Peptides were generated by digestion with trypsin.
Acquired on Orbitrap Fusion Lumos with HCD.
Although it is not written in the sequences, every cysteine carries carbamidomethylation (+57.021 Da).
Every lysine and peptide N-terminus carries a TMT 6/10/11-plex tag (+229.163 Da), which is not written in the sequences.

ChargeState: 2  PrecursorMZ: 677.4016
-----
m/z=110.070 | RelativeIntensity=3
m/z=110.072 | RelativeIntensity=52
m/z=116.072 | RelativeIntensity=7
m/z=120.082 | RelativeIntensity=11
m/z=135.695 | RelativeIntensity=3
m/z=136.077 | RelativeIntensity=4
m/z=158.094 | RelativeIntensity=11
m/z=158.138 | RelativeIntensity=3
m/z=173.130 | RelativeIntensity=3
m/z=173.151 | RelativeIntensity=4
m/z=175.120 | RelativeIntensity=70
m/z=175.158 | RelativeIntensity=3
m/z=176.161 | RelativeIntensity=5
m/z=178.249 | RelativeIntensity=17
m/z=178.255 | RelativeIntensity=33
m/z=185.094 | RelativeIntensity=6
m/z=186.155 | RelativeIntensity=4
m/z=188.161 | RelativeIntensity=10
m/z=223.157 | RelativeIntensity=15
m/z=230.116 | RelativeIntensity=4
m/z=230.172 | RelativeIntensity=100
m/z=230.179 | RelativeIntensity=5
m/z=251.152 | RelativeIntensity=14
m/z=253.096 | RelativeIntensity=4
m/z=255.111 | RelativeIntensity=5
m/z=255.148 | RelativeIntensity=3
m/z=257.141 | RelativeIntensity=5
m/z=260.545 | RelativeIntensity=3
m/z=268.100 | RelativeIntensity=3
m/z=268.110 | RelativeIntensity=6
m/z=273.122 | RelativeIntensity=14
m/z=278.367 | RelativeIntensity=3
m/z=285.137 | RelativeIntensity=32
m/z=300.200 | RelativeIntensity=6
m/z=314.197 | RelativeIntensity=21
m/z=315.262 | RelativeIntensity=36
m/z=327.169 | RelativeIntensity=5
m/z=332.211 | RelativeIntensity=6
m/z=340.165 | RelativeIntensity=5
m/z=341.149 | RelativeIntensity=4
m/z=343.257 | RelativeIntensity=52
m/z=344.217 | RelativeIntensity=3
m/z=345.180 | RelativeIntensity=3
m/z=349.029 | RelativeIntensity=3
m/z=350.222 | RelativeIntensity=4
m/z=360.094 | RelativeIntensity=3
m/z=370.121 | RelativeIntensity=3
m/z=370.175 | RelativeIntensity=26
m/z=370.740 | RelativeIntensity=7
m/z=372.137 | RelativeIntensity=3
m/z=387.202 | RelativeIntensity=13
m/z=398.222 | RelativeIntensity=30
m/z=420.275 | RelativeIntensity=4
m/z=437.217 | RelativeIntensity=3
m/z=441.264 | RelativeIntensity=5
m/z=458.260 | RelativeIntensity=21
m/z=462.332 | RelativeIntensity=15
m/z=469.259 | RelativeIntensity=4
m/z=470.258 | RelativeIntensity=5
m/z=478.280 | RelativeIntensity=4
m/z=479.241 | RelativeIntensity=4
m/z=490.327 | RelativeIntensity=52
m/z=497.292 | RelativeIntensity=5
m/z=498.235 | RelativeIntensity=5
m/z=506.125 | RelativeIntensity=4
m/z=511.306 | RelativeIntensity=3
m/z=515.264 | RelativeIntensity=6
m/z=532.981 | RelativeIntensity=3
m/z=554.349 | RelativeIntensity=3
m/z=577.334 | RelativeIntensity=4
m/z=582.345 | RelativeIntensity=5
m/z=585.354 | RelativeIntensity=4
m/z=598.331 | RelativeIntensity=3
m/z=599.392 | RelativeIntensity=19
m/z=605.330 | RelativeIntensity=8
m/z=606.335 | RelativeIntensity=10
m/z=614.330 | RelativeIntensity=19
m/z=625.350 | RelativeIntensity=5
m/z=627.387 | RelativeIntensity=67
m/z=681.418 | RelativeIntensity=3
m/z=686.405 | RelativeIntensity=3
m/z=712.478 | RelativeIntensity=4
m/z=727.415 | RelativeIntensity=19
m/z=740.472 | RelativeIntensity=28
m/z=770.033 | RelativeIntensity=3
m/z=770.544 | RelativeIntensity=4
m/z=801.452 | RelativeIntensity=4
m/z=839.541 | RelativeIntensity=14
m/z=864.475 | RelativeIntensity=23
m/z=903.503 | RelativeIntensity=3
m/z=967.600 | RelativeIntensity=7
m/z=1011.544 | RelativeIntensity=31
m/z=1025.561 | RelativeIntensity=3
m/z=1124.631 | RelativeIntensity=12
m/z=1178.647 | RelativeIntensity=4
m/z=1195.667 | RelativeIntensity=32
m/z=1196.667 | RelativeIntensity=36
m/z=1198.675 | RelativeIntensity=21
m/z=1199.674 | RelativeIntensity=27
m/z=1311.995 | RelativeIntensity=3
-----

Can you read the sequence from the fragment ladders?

Taking the precursor at m/z 677.4016 with its charge of 2+, we get a neutral mass of 1352.789 Da.

y ladder, starting at 19.018 for water plus a proton, read from the C-terminus:
y1 175.120: +156.102 = R
y3 387.202: +212.082 = tentatively D + P, order unknown
y4 515.264: +128.062 = Q
y5 614.330: +99.066 = V
y6 727.415: +113.085 = L/I
y7 864.475: +137.060 = H
y8 1011.544: +147.069 = F
Delta (MH+ - last y): 342.25 = L/I with the terminal +229.16

From the N-terminus, the b series, with one proton (1.007) as its origin:
b1 343.257: +342.250 = L/I with the terminal +229.16
b2 490.327: +147.070 = F
b3 627.387: +137.060 = H
b4 740.472: +113.085 = L/I
b5 839.541: +99.069 = V
b6 967.600: +128.059 = Q
The gap from the last b ion to the whole peptide (MH+, less water) is 368.19, which corresponds to unidentified residues

These singly charged ions give only part of the sequence: LFHLVQ[gap 212.082]R. Mass does not tell L from I, so L stands for either.

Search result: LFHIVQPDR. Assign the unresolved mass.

212.082 Da is PD, whose residues add up to 212.080.
Whole peptide: calculated 1352.777 Da, measured 1352.789.

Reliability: very high
Assigned peaks: {"110.072": "immonium H", "120.082": "immonium F", "158.094": "y1-NH3", "175.120": "y1", "223.157": "internal HI-CO", "230.172": "intact tag", "251.152": "internal HI", "257.141": "internal FH-CO", "273.122": "y2-NH3", "285.137": "internal FH", "315.262": "a1", "341.149": "internal QPD", "343.257": "b1", "350.222": "internal HIV", "370.175": "y3-NH3", "370.740": "b4²⁺", "387.202": "y3", "398.222": "internal FHI", "420.275": "b5²⁺", "462.332": "a2", "478.280": "internal HIVQ", "490.327": "b2", "497.292": "internal FHIV", "498.235": "y4-NH3", "515.264": "y4", "599.392": "a3", "614.330": "y5", "627.387": "b3", "712.478": "a4", "727.415": "y6", "740.472": "b4", "839.541": "b5", "864.475": "y7", "967.600": "b6", "1011.544": "y8"}